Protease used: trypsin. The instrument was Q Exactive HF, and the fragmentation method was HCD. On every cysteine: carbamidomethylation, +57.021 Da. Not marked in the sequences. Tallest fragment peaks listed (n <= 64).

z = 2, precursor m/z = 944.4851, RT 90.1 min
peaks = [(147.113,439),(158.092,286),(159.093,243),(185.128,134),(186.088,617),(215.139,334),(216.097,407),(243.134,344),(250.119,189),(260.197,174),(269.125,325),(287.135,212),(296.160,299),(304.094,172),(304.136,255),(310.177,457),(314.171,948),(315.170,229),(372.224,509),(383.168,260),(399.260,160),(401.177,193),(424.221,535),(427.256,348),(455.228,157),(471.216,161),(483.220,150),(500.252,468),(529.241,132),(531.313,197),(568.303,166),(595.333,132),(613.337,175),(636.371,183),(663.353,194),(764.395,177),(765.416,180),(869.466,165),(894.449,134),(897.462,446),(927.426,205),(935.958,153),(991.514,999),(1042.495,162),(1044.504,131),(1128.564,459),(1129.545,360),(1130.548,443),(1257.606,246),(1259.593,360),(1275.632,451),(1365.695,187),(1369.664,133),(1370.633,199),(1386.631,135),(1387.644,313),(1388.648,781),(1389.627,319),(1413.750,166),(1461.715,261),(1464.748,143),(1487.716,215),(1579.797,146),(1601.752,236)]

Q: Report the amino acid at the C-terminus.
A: It is lysine (K).

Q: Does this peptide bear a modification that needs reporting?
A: Modifications to report: none.

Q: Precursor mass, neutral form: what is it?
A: It is 1886.956 Da, since (m/z − 1.00728) × 2 gives that value.

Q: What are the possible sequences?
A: {"EIALWFHPEELVNYK": "99%"}

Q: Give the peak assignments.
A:
y1 147.113
W immonium 159.093
int IA 185.128
a2 215.139
b2 243.134
b3-H2O 296.160
y2 310.177
b3 314.171
a4 399.260
y3 424.221
b4 427.256
int WFH 471.216
b5 613.337
y5 636.371
y6 765.416
a7 869.466
y7 894.449
b7 897.462
y8 991.514
y9 1128.564
y10 1275.632
b11 1365.695
y11 1461.715
b12 1464.748

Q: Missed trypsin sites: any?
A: Zero missed sites.

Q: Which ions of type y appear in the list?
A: y1, y2, y3, y5, y6, y7, y8, y9, y10 and y11.